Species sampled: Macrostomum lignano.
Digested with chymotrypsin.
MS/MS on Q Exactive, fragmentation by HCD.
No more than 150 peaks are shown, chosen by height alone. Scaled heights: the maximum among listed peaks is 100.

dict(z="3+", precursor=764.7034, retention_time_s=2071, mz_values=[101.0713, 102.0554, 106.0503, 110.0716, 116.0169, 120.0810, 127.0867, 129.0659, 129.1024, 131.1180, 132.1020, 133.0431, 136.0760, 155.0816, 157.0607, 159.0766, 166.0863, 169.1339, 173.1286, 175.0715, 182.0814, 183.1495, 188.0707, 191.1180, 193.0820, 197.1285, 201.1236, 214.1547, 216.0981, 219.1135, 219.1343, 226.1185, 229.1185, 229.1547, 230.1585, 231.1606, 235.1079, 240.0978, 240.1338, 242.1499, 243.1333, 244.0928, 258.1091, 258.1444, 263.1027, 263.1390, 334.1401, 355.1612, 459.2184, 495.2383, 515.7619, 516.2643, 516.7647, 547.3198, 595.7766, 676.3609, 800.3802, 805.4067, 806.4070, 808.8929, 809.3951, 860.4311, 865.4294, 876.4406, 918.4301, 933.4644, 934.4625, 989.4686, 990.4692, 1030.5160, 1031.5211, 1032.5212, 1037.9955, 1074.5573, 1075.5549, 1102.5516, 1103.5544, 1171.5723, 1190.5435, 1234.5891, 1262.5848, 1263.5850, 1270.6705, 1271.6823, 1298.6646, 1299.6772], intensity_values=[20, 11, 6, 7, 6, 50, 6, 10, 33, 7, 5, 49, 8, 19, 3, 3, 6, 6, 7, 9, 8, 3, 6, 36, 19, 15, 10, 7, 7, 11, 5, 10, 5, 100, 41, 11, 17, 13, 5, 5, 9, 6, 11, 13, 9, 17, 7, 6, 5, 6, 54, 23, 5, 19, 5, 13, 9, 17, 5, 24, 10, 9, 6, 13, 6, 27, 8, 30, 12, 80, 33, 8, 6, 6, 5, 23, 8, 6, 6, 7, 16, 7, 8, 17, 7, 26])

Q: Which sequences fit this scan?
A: AFDN[Deamidated]GRVVELC[Carbamidomethyl]PGAEETRASL
Confidence: 0.85
Other possibilities: none

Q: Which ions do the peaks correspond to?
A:
| m/z | ion |
|---|---|
| 101.0713 | GA-28 internal |
| 102.0554 | Imm-E |
| 120.0810 | Imm-F |
| 127.0867 | PG-28 internal |
| 129.0659 | GA internal |
| 132.1020 | y1 |
| 133.0431 | Imm-C(cam) |
| 155.0816 | PG internal |
| 159.0766 | AS internal |
| 191.1180 | a2 |
| 201.1236 | y2-18 |
| 219.1135 | b2 |
| 219.1343 | y2 |
| 226.1185 | PGA internal |
| 229.1185 | VE internal |
| 235.1079 | FD-28 internal |
| 240.0978 | GAE-18 internal |
| 243.1333 | EL internal |
| 258.1091 | GAE internal |
| 263.1027 | FD internal |
| 334.1401 | b3 |
| 355.1612 | PGAE internal |
| 495.2383 | b9^2+ |
| 515.7619 | y10^2+ |
| 516.2643 | y10^2+ isotope |
| 516.7647 | y10^2+ 2nd isotope |
| 547.3198 | y5 |
| 595.7766 | y11^2+ |
| 676.3609 | y6 |
| 805.4067 | y7 |
| 806.4070 | y7 isotope |
| 860.4311 | b8 |
| 876.4406 | y8 |
| 933.4644 | y9 |
| 934.4625 | y9 isotope |
| 989.4686 | b9 |
| 990.4692 | b9 isotope |
| 1030.5160 | y10 |
| 1031.5211 | y10 isotope |
| 1032.5212 | y10 2nd isotope |
| 1074.5573 | a10 |
| 1075.5549 | a10 isotope |
| 1102.5516 | b10 |
| 1103.5544 | b10 isotope |
| 1190.5435 | y11 |
| 1234.5891 | a11 |
| 1262.5848 | b11 |
| 1263.5850 | b11 isotope |

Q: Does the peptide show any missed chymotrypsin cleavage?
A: 2 (after F2 and L10).

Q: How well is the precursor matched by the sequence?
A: The deviation from the calculated m/z of 764.7023 is +1.4 ppm.

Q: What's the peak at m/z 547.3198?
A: Identity of m/z 547.3198: y5 - the last 5 residues (TRASL), charge 1+.